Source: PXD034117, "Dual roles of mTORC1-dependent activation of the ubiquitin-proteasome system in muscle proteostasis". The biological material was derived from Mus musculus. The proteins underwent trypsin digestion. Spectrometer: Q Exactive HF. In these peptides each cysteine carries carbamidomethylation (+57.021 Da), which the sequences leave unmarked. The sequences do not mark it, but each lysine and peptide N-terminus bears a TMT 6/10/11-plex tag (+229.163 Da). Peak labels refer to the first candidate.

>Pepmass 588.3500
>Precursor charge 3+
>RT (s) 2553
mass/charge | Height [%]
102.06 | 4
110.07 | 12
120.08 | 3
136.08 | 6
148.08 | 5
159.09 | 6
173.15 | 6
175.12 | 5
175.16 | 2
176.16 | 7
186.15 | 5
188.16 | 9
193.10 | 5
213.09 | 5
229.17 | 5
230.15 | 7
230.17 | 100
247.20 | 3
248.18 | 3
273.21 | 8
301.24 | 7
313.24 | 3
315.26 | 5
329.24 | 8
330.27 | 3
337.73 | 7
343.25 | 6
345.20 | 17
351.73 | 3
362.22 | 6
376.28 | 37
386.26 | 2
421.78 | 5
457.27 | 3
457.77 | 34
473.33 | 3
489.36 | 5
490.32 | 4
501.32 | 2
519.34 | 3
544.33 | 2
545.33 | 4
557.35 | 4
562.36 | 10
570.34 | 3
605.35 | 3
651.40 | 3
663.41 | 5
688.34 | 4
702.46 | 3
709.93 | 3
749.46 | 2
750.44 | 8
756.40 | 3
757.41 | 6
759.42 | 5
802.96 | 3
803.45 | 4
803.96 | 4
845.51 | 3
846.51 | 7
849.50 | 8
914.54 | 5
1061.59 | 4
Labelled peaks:
* 376.28 = y1
* 562.36 = y2
* 663.41 = y3
* 750.44 = y4
* 849.50 = y5
* 1061.59 = y7
* 709.93 = y8^2+
* 345.20 = b1
* 702.46 = b2
* 351.73 = b2^2+
* 914.54 = b4
* 457.77 = b4^2+
* 545.33 = y2-17
* 570.34 = int. KPD
* 159.09 = W immonium
* 230.17 = cleaved tag
Proposed peptide: DKPDVSTWK
Probability correct: 99%
Modifications: only the fixed ones
Theoretical neutral mass: 1762.0234 Da
Precursor mass error: +2.7 ppm
Share of listed intensity explained: 53%
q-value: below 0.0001
Protein: Interferon regulatory factor 3 (Irf3, P70671)
Position in protein: 69-77
Organism: Mus musculus
Residues whose order the peaks leave open: P3-D4